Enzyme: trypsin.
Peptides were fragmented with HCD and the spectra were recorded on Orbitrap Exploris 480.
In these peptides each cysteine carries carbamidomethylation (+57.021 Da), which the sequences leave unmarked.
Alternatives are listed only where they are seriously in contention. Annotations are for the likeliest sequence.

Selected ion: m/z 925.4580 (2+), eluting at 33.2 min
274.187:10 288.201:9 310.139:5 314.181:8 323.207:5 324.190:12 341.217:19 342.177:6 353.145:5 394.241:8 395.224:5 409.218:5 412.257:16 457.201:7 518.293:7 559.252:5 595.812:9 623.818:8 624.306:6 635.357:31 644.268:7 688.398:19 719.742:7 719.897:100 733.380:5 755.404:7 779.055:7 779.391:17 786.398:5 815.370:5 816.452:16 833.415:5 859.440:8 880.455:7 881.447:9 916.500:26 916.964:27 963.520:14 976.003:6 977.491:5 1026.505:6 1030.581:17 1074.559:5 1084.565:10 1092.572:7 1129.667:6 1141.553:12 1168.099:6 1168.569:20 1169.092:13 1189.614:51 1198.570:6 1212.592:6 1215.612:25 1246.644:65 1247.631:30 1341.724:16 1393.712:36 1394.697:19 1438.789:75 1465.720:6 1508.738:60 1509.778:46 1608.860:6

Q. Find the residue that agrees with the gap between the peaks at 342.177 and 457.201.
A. The separation is 115.024, consistent with aspartate (D) at residue mass 115.027.

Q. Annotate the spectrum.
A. 288.201: y2+; 314.181: a4+; 342.177: b4+; 457.201: b5+; 518.293: y4+; 559.252: internal-PEFQG; 623.818: y11++; 644.268: b7-NH3+; 688.398: y6+; 816.452: y7+; 859.440: y16-H2O++; 963.520: y8+; 1074.559: y9-H2O+; 1092.572: y9+; 1189.614: y10+; 1246.644: y11+; 1393.712: y12+; 1508.738: y13+

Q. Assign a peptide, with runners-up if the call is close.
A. NAGVDFGPEFQGITELR
Confidence: high

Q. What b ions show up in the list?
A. b4 and b5.

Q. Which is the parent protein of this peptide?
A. Non-ribosomal peptide synthase/polyketide synthase (MXAN_4299, Q1D4E9), residues 2201 to 2217.

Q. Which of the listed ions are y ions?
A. y2, y4, y6, y7, y8, y9, y10, y11, y12 and y13.

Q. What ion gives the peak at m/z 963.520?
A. m/z 963.520 corresponds to y8+, i.e. the last 8 residues (FQGITELR), charge 1+.